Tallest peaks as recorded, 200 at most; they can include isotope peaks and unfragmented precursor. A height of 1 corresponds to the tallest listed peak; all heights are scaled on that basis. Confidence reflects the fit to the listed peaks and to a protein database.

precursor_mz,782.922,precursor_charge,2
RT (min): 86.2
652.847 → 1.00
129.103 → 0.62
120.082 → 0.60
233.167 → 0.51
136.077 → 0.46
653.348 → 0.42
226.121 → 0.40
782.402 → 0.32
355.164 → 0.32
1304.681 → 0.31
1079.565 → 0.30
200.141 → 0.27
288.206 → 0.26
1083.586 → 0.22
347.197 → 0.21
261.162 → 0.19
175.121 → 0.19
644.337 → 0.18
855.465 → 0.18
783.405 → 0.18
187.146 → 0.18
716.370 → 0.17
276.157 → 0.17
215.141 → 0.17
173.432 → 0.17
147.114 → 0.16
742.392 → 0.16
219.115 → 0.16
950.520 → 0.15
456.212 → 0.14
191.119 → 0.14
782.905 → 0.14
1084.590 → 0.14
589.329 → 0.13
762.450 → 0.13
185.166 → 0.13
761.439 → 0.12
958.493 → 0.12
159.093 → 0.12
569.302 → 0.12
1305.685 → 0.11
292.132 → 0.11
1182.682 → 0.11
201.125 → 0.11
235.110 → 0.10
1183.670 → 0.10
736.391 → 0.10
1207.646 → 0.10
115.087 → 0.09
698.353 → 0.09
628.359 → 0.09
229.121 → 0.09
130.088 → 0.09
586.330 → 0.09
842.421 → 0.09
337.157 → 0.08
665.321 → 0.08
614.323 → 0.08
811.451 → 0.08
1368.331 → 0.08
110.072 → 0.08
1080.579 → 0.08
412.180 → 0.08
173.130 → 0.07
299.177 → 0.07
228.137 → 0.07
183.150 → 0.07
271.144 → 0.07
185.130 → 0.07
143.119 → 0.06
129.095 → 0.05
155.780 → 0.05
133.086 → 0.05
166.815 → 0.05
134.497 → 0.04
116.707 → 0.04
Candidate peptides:
1) LFPQETLFLEAKE, very high
Modified residues: none | Molecular formula: C74H113N15O22 | Calculated mass: 1563.8185 Da | Intensity explained: 42% | Cleavages seen: 9 of 12 | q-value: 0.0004 | Protein: FAS-associated factor 1 (FAF1, Q9UNN5) | Taxon: Homo sapiens | Neutral mass: 1563.829 Da
Fragment matches:
mz,ion
120.082,imm. F
233.167,a2
261.162,b2
276.157,y2
347.197,y3
355.164,internal-PQE
456.212,internal-PQET
589.329,y5
644.337,y11-NH3++
652.847,y11++
653.348,y11++ isotope
698.353,b6-H2O
716.370,b6
736.391,y6
811.451,b7-H2O
950.520,y8
958.493,b8-H2O
1079.565,y9
1207.646,y10
1304.681,y11
1305.685,y11 isotope

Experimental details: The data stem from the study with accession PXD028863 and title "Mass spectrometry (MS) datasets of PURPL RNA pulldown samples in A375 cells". Source organism: Homo sapiens. Recorded for this sample: strain: A375; material: cell lysate; treatment: RNA pulldown bait EGFP RNA (control); extract: RNA pulldown, in-gel trypsin digest. Proteolytic enzyme: trypsin. Instrument = Orbitrap Fusion; fragmentation = HCD.